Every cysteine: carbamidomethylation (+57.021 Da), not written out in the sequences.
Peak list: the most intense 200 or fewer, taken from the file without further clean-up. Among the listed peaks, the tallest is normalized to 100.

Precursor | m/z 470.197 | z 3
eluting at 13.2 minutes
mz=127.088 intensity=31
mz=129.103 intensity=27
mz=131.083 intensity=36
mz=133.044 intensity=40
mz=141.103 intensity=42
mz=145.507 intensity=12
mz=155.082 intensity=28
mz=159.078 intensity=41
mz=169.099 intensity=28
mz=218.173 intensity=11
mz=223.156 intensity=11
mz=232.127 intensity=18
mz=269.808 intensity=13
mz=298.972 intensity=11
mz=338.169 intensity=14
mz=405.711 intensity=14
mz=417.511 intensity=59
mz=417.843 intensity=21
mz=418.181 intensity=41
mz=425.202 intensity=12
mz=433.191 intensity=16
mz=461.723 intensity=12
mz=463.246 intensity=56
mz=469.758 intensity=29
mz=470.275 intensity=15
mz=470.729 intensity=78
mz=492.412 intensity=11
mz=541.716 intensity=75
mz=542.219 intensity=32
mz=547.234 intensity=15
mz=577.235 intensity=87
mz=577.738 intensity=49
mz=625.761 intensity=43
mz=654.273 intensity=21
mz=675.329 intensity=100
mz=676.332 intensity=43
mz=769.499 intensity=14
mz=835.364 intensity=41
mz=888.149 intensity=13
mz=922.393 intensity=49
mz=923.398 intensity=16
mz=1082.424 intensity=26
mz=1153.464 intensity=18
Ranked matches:
- TGPACSCPDCRK - near certain, 99%
Molecular formula: C53H89N19O20S3; Intensity explained: 79%; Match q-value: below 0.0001; Neutral mass: 1407.569 Da; Order taken from the database: P8-D9, C10-K12
What each peak is: GP-28 internal at 127.088, y1-18 at 129.103, a2 at 131.083, imm. C(cam) at 133.044, PA-28 internal at 141.103, GP internal at 155.082, b2 at 159.078, PA internal at 169.099, y3(2+) at 232.127, y5(2+) at 338.169, y10(3+) at 417.511, y10(3+) 13C at 417.843, y6(2+) at 418.181, y3 at 463.246, y8(2+) at 541.716, y8(2+) 13C at 542.219, y9(2+) at 577.235, y9(2+) 13C at 577.738, y10(2+) at 625.761, y11(2+) at 654.273, y5 at 675.329, y5 13C at 676.332, y6 at 835.364, y7 at 922.393, y7 13C at 923.398, y8 at 1082.424, y9 at 1153.464

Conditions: This one is from Trichoplusia ni. Conditions of this sample: strain: High Five cells; material: purified recombinant human UBR4/KCMF1/CALM1 complex with copurified insect proteins; extract: HisTrap affinity and size-exclusion purification. Protease: trypsin. Acquired on Orbitrap Exploris 480 with HCD.